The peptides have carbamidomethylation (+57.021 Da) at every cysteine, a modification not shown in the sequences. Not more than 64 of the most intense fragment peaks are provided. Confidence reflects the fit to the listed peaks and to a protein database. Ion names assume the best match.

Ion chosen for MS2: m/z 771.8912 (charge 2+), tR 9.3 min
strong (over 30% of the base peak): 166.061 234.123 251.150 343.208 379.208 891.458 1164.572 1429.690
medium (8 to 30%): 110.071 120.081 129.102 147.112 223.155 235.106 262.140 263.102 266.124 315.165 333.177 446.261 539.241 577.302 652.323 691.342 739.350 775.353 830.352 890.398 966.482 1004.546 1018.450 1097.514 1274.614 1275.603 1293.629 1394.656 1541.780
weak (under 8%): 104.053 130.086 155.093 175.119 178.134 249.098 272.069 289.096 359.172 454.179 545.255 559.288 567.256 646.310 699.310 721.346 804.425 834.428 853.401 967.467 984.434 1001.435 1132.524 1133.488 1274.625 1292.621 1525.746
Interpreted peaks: 251.150 [b2], 1429.690 [y12], 1164.572 [y10], 891.458 [y8], 379.208 [b3], 1275.603 [y11-NH3], 691.342 [y6], 333.177 [y3], 110.071 [H immonium], 223.155 [a2], 262.140 [y2], 1097.514 [b9], 446.261 [y4], 539.241 [b4], 147.112 [y1], 266.124 [internal-HQ], 577.302 [y5], 1004.546 [y9], 966.482 [b8], 129.102 [y1-H2O], 315.165 [y3-H2O], 652.323 [b5], 739.350 [b6], 130.086 [y1-NH3], 559.288 [y5-H2O], 804.425 [y7], 1292.621 [y11], 1274.625 [y11-H2O], 359.172 [internal-INM], 104.053 [M immonium], 721.346 [b6-H2O], 834.428 [b7-H2O], 289.096 [internal-QC]
Best candidate: IHQCISINMLADK
Confidence: confident
Elemental formula: C65H111N19O20S2 | Mass error: -1.0 ppm | Cleavages seen: 12 of 12 | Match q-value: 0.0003

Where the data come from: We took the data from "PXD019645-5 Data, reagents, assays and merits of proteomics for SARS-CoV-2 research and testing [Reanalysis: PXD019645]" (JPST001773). Proteins were proteolysed with trypsin. Instrument for these spectra: Orbitrap Fusion Lumos.